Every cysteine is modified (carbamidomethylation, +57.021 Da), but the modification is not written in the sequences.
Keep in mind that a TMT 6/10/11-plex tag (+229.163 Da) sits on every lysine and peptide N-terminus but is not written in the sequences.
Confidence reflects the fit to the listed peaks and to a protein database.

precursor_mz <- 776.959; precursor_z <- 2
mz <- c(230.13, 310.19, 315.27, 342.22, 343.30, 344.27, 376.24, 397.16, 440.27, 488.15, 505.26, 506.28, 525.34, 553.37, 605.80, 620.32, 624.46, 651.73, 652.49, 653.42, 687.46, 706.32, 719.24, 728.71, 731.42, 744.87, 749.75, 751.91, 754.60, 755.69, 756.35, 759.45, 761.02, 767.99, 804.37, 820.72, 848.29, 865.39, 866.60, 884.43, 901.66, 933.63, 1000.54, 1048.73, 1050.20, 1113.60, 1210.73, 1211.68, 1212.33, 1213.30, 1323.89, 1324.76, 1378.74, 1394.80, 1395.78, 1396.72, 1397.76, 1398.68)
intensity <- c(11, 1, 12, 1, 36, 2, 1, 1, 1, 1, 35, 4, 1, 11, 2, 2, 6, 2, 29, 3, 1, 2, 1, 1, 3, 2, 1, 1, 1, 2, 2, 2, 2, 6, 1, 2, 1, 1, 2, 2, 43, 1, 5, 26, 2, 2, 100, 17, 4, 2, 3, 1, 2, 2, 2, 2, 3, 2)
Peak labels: 1210.73: y11 | 901.66: y8 | 343.30: b1 | 505.26: y4 | 652.49: b4 | 1048.73: b8 | 1211.68: y11 isotope | 315.27: a1 | 553.37: b3 | 624.46: a4 | 767.99: prec-H2O 2+ | 1000.54: y9 | 506.28: y4 isotope | 653.42: b4 isotope | 731.42: b5-H2O | 820.72: b6 | 884.43: y8-NH3 | 620.32: y5 | 933.63: b7
Best candidate: LPLVPALDGCLR
Match confidence: 0.99
Formula: C67[13C]4H122N17[15N]O18S
Monoisotopic mass: 1551.9010 Da
Matched intensity: 82%
Backbone bonds with an ion: 6 of 11
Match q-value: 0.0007
From protein: Sex hormone-binding globulin (SHBG, P04278)
Residues: 184-195
Organism: Homo sapiens

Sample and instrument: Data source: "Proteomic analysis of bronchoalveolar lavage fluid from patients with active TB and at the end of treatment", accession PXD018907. This sample is of Homo sapiens origin. Sample details: material: bronchoalveolar lavage fluid supernatant; mixed groups: active TB pretreatment and end of treatment in one TMT set; extract: albumin and IgG depleted, C18 StageTip fractionated peptides; fraction: fraction 8. Cleaved with trypsin. Fragmentation: CID; instrument: Orbitrap Fusion Lumos. Low-resolution MS/MS; allow 0.5 m/z on fragment masses.